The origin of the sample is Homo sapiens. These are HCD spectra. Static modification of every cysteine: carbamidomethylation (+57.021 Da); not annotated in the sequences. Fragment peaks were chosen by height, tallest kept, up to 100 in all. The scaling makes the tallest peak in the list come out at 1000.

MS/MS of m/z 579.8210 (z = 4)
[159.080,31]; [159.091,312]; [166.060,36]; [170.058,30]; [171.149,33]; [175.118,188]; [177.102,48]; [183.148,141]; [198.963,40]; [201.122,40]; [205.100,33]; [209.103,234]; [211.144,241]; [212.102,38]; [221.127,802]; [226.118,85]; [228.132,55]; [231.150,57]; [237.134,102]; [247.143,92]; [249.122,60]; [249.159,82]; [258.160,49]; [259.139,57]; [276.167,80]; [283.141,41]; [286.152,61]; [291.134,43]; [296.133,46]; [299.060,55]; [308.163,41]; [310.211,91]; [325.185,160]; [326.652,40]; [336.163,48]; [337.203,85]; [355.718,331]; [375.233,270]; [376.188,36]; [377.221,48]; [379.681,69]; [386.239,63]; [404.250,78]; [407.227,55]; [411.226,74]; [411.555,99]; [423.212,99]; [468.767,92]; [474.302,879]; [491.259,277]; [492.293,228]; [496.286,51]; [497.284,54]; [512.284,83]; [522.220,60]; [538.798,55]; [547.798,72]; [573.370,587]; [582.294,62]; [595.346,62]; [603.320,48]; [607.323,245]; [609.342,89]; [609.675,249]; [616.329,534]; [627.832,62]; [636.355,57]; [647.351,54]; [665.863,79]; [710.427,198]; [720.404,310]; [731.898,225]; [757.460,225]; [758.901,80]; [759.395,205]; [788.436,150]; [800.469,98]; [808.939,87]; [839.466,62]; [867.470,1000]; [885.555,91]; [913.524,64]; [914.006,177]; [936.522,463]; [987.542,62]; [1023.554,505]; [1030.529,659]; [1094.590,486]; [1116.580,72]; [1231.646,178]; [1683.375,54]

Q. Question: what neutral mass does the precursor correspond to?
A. Subtract 1.00728 from the m/z and multiply the result by 4: 2315.255 Da.

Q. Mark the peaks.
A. 175.118 = y1, 276.167 = y2, 375.233 = y3, 474.302 = y4, 573.370 = y5, 710.427 = y6, 355.718 = y6^2, 839.466 = y7, 936.522 = y8, 468.767 = y8^2, 1023.554 = y9, 512.284 = y9^2, 1094.590 = y10, 547.798 = y10^2, 1231.646 = y11, 616.329 = y11^2, 411.226 = y11^3, 665.863 = y12^2, 758.901 = y13^2, 609.342 = y16^3, 249.122 = b2, 377.221 = b3, 491.259 = b4, 800.469 = b7, 647.351 = b11^2, 259.139 = y2-NH3, 538.798 = y10-H2O^2, 607.323 = y11-H2O^2, 603.320 = b10-NH3^2, 221.127 = a2, 183.148 = int(PL-CO), 201.122 = int(VT), 209.103 = int(HA), 211.144 = int(PL), 212.102 = int(NP), 237.134 = int(VH), 258.160 = int(VW-CO), 286.152 = int(VW), 296.133 = int(HAS), 310.211 = int(PLV), 325.185 = int(NPL), 423.212 = int(WVH), 496.286 = int(PLVW), 159.091 = immonium W

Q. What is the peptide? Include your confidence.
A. TFKNPLVWVHASPEHVVVTR (0.99)

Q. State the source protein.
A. Inter-alpha-trypsin inhibitor heavy chain H4 (ITIH4, Q14624), residues 786 to 805.

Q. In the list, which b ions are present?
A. b2, b3, b4, b7 and b11.

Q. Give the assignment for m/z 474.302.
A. m/z 474.302 = y4; the last 4 residues (VVTR), charge 1+.

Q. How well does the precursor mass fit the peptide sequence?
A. Theory gives m/z 579.8207; the error is then +0.4 ppm.